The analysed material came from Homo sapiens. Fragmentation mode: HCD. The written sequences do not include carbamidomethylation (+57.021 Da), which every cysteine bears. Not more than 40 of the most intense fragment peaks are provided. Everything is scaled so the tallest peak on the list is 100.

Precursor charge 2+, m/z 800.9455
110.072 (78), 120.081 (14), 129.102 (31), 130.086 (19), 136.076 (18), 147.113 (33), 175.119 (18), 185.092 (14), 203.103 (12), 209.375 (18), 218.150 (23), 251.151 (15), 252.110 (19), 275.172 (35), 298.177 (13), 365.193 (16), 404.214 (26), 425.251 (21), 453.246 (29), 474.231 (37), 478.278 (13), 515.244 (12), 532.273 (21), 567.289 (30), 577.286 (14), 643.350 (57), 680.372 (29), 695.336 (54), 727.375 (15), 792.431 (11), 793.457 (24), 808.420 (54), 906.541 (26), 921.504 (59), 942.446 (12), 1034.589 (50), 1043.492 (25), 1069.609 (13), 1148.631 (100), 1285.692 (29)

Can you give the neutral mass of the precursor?
Subtract 1.00728 from the m/z and multiply the result by 2: 1599.876 Da.

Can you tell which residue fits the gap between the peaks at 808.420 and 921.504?
Observed 113.084, residue mass 113.084, matched to leucine or isoleucine (L/I).

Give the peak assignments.
147.11 = y1+ +K | 218.15 = y2+ +A | 275.17 = y3+ +G | 404.21 = y4+ +E | 532.27 = y5+ +Q | 695.34 = y6+ +Y | 808.42 = y7+ +L | 921.50 = y8+ +L | 1034.59 = y9+ +L | 1148.63 = y10+ +N | 1285.69 = y11+ +H | 643.35 = y11++ | 203.10 = b2+ +TT | 453.25 = b4+ +LH | 567.29 = b5+ +N | 680.37 = b6+ +L | 793.46 = b7+ +L | 906.54 = b8+ +L | 1069.61 = b9+ +Y | 129.10 = y1-H2O+ | 130.09 = y1-NH3+ | 515.24 = y5-NH3+ | 185.09 = b2-H2O+ | 298.18 = b3-H2O+ | 425.25 = a4+ | 792.43 = parent-NH3++ | 251.15 = internal LH | 252.11 = internal HN | 365.19 = internal LHN | 478.28 = internal LHNL | 110.07 = imm. H | 136.08 = imm. Y

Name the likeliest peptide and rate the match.
TTLHNLLLYQEGAK 90%

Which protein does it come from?
Junction plakoglobin (JUP, P14923), residues 248 to 261.

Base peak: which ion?
The peak at m/z 1148.631 belongs to y10+, i.e. the last 10 residues (NLLLYQEGAK), charge 1+.

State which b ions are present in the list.
b2, b4, b5, b6, b7, b8 and b9.